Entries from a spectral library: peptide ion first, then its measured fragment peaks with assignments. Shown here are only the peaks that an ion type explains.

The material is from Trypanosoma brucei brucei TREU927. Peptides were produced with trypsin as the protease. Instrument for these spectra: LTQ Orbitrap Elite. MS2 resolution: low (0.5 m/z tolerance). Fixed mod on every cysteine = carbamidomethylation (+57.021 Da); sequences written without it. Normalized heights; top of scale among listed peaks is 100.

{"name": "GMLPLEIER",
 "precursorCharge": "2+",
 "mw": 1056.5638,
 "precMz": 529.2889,
 "peak_mz": [161.0, 175.2, 189.0, 302.2, 304.2, 378.8, 417.3, 435.4, 546.4, 754.4, 755.5, 756.5, 757.5, 869.5, 870.5, 883.6],
 "intensity": [7, 3, 20, 33, 5, 56, 2, 54, 3, 3, 1, 100, 25, 9, 2, 2],
 "ann": ["a2", "y1", "b2", "b3", "y2", "y6++", "y3", "y7++", "y4", "b7", "b7 isotope", "y6", "y6 isotope", "y7", "y7 isotope", "b8"]}
Probability: 0.99

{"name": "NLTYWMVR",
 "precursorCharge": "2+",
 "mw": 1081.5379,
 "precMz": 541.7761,
 "peak_mz": [175.1, 200.1, 211.1, 228.1, 274.1, 311.1, 329.2, 405.3, 474.3, 475.4, 484.7, 532.9, 591.4, 592.4, 678.3, 754.5, 755.5, 855.5, 856.5, 908.4],
 "intensity": [3, 30, 4, 29, 5, 4, 8, 7, 7, 2, 2, 100, 17, 3, 3, 34, 9, 73, 14, 2],
 "ann": ["y1", "a2", "b2-NH3", "b2", "y2", "b3-H2O", "b3", "y3", "b4-H2O", "b4-H2O isotope", "y7++", "precursor-H2O++", "y4", "y4 isotope", "b5", "y5", "y5 isotope", "y6", "y6 isotope", "b7"]}
Probability: 0.99

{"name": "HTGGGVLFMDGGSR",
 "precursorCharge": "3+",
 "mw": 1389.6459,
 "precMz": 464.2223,
 "peak_mz": [175.2, 296.1, 311.6, 319.2, 376.2, 385.2, 441.8, 450.7, 491.3, 508.4, 509.3, 536.9, 622.4, 769.4],
 "intensity": [5, 100, 24, 6, 42, 82, 23, 28, 61, 9, 12, 12, 100, 60],
 "ann": ["y1", "b3", "b7++ or y6++", "y3", "y4", "y7++ or b8++", "y8++ or b9-H2O++", "b9++", "y5 or y9++", "b10++", "b6", "b11++", "y6 or b7", "y7 or b8"]}
Probability: 0.99

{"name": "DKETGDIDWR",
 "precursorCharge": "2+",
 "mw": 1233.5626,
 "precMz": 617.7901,
 "peak_mz": [244.2, 355.2, 361.2, 362.2, 373.2, 474.4, 551.5, 560.5, 589.4, 590.4, 609.0, 646.3, 759.4, 761.5, 762.4, 856.5, 862.5, 863.5, 874.4, 875.5, 974.6, 991.5, 992.5],
 "intensity": [4, 4, 66, 11, 6, 3, 17, 25, 8, 3, 100, 5, 4, 12, 2, 5, 20, 7, 39, 16, 3, 12, 6],
 "ann": ["b2", "b3-H2O", "y2", "y2 isotope", "b3", "b4", "y9-H2O++", "y9++", "y4", "y4 isotope", "precursor-H2O++", "b6", "b7", "y6", "y6 isotope", "b8-H2O", "y7", "y7 isotope", "b8", "b8 isotope", "y8-NH3", "y8", "y8 isotope"]}
Probability: 0.99

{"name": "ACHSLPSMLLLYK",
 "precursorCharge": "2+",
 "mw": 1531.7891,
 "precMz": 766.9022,
 "peak_mz": [310.2, 369.2, 423.3, 438.3, 456.3, 536.4, 541.4, 551.2, 569.3, 570.2, 642.5, 651.5, 666.2, 757.7, 964.6, 965.6, 997.6, 1077.7, 1078.8, 1110.7, 1164.7, 1165.7, 1223.7, 1224.7, 1301.8, 1302.9],
 "intensity": [5, 10, 4, 8, 10, 5, 10, 29, 29, 4, 47, 90, 2, 14, 100, 40, 5, 19, 11, 5, 28, 14, 8, 4, 6, 2],
 "ann": ["y2", "b3", "y3", "b4-H2O", "b4", "y4", "a5", "b5-H2O", "b5", "b5 isotope", "y11-H2O++", "y11++", "b6", "precursor-H2O++", "y8", "y8 isotope", "b9", "y9", "y9 isotope", "b10", "y10", "y10 isotope", "b11", "b11 isotope", "y11", "y11 isotope"]}
Probability: 0.99